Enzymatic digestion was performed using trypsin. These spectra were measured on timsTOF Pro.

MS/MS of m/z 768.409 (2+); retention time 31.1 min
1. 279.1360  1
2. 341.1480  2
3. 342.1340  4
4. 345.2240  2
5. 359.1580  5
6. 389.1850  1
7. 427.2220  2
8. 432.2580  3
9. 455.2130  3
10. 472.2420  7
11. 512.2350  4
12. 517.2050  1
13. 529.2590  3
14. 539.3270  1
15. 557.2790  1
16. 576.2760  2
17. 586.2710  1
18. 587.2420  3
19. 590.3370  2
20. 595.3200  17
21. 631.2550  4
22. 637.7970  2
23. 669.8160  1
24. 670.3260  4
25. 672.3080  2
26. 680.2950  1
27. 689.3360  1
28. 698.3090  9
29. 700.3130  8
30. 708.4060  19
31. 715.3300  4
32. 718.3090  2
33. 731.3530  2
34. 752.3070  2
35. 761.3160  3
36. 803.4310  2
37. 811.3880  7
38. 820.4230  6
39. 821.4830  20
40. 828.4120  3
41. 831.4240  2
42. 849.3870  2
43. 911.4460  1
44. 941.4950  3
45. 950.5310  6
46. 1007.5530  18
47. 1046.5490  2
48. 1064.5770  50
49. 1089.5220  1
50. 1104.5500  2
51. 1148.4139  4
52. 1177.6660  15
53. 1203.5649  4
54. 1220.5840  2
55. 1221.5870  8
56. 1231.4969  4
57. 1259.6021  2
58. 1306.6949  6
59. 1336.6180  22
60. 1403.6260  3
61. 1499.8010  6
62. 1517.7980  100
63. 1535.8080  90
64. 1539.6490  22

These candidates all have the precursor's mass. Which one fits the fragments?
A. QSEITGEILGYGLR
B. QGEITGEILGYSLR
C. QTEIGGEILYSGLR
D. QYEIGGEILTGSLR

Result: C, QTEIGGEILYSGLR. Match counts for b and y ions: 1 for A, 9 for B, 17 for C and 2 for D.

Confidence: confident
Labelled peaks: 345.2240 [y3+] | 432.2580 [y4+] | 595.3200 [y5+] | 708.4060 [y6+] | 821.4830 [y7+] | 950.5310 [y8+] | 1007.5530 [y9+] | 1064.5770 [y10+] | 1177.6660 [y11+] | 1306.6949 [y12+] | 359.1580 [b3+] | 472.2420 [b4+] | 529.2590 [b5+] | 715.3300 [b7+] | 828.4120 [b8+] | 941.4950 [b9+] | 1104.5500 [b10+] | 1046.5490 [y10-H2O+] | 341.1480 [b3-H2O+] | 342.1340 [b3-NH3+] | 455.2130 [b4-NH3+] | 512.2350 [b5-NH3+] | 698.3090 [b7-NH3+] | 811.3880 [b8-NH3+] | 1535.8080 [prec+]